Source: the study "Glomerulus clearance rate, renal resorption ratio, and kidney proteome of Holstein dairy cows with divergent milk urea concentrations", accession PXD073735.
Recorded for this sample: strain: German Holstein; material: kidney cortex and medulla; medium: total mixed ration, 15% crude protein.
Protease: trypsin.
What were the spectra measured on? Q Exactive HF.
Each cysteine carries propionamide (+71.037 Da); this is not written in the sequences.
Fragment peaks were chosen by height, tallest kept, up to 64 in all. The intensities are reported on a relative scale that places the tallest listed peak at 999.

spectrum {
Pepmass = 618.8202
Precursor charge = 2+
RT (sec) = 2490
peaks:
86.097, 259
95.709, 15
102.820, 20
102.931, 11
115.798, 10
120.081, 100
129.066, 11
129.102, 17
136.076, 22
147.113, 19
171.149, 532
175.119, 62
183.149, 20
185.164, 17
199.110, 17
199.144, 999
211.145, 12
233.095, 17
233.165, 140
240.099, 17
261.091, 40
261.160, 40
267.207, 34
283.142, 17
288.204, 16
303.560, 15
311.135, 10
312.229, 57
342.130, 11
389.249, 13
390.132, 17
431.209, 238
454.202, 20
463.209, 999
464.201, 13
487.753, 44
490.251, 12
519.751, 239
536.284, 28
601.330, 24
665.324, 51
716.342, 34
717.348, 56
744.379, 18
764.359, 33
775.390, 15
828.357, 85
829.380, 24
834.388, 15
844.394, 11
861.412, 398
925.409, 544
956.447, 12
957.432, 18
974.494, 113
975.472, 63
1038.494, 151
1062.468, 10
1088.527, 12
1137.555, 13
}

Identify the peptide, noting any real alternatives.
VVLPM[Dioxidation]EM[Oxidation]TIR (0.90)

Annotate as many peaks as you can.
86.097 -> immonium L/I, 171.149 -> a2, 175.119 -> y1, 183.149 -> internal-LP-CO, 199.144 -> b2, 211.145 -> internal-LP, 233.095 -> internal-PM[Dioxidation]-CO, 261.091 -> internal-PM[Dioxidation], 288.204 -> y2, 312.229 -> b3, 389.249 -> y3, 390.132 -> internal-PM[Dioxidation]E, 431.209 -> y7-CH4SO²⁺, 454.202 -> y7-H2O²⁺, 463.209 -> y7²⁺, 487.753 -> y8-CH4SO²⁺, 519.751 -> y8²⁺, 536.284 -> y4, 601.330 -> y5-CH4SO, 665.324 -> y5, 764.359 -> y6-CH4SO, 828.357 -> y6, 861.412 -> y7-CH4SO, 925.409 -> y7, 974.494 -> y8-CH4SO, 1038.494 -> y8, 1137.555 -> y9

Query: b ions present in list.
b2 and b3.

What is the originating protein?
Cytochrome c oxidase subunit 2 (MT-CO2, P68530), residues 142 to 151; number of other genes with the same peptide: 1.

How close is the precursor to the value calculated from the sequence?
Compared with the calculated m/z (618.8200), the error amounts to +0.4 ppm.

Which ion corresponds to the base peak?
That peak, m/z 199.144, is b2: the first 2 residues (VV), charge 1+.